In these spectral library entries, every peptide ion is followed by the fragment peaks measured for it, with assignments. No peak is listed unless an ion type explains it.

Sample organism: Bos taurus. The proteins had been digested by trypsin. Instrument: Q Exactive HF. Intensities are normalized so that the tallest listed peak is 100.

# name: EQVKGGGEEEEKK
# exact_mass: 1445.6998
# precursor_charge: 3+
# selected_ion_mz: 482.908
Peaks
102.055 -- 62 <a1>;
129.102 -- 100 <y1-H2O>;
130.087 -- 16 <y1-NH3>;
147.113 -- 29 <y1>;
240.098 -- 34 <b2-H2O>;
241.078 -- 9 <b2-NH3>;
258.107 -- 8 <b2>;
275.208 -- 21 <y2>;
322.665 -- 25 <y5-H2O++>;
339.167 -- 10 <b3-H2O>;
404.250 -- 8 <y3>;
476.903 -- 55 <prec-H2O+++>;
533.291 -- 20 <y4>;
545.771 -- 19 <y10++>;
595.304 -- 14 <y11++>;
595.809 -- 21 <y11++ 13C>;
638.327 -- 11 <b7-H2O>;
650.812 -- 10 <b12++>;
662.335 -- 11 <y5>;
767.370 -- 13 <b8-H2O>;
962.436 -- 21 <y9>
//
Confidence: confident, 99%

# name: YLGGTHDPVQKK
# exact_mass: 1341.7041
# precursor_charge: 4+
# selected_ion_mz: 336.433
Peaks
101.071 -- 3 <Imm-Q>;
110.071 -- 11 <Imm-H>;
129.102 -- 26 <y1-H2O>;
130.086 -- 8 <y1-NH3>;
136.076 -- 100 <Imm-Y>;
147.113 -- 15 <y1>;
249.159 -- 17 <a2>;
275.208 -- 4 <y2>;
277.155 -- 2 <b2>;
300.197 -- 15 <y5++>;
353.156 -- 2 <GGTH internal>;
385.256 -- 6 <y3-H2O>;
386.239 -- 6 <y3-NH3>;
403.266 -- 5 <y3>;
411.165 -- 3 <GTHD internal>;
426.239 -- 6 <y7++>;
476.762 -- 2 <y8++>;
502.332 -- 4 <y4>;
505.275 -- 3 <y9++>;
524.776 -- 3 <y10-H2O++>;
525.278 -- 3 <y10-NH3++>;
533.785 -- 15 <y10++>;
599.385 -- 10 <y5>;
714.415 -- 3 <y6>
//
Confidence: confident, 99%